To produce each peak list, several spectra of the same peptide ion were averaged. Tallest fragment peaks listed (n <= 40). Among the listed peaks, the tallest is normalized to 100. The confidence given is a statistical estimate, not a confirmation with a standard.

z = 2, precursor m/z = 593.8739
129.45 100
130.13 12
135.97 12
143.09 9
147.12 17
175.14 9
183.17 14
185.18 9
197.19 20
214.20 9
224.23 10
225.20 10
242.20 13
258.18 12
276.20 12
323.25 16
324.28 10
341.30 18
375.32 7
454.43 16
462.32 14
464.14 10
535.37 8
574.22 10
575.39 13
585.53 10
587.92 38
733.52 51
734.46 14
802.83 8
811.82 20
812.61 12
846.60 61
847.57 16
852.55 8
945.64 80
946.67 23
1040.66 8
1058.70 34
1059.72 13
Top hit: KLVLGTLSVEK, very strong, 99%
PTMs: none
Molecular formula: C54H99N13O16
Calculated monoisotopic mass: 1185.7333 Da
Peak annotations: 147.12 = y1 +K, 276.20 = y2 +E, 375.32 = y3 +V, 462.32 = y4 +S, 575.39 = y5 +L, 733.52 = y7 +GT, 846.60 = y8 +L, 945.64 = y9 +V, 1058.70 = y10 +L, 242.20 = b2 +KL, 341.30 = b3 +V, 454.43 = b4 +L, 812.61 = b8, 1040.66 = b10 +VE, 130.13 = y1-NH3, 258.18 = y2-H2O, 224.23 = b2-H2O, 225.20 = b2-NH3, 323.25 = b3-H2O, 214.20 = a2, 734.46 = y7 13C, 847.57 = y8 13C, 946.67 = y9 13C, 1059.72 = y10 13C

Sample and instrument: The sample analysed here came from Zea mays. Fragmentation was carried out by HCD. Fragments were measured at unit resolution, so match them within 0.5 m/z.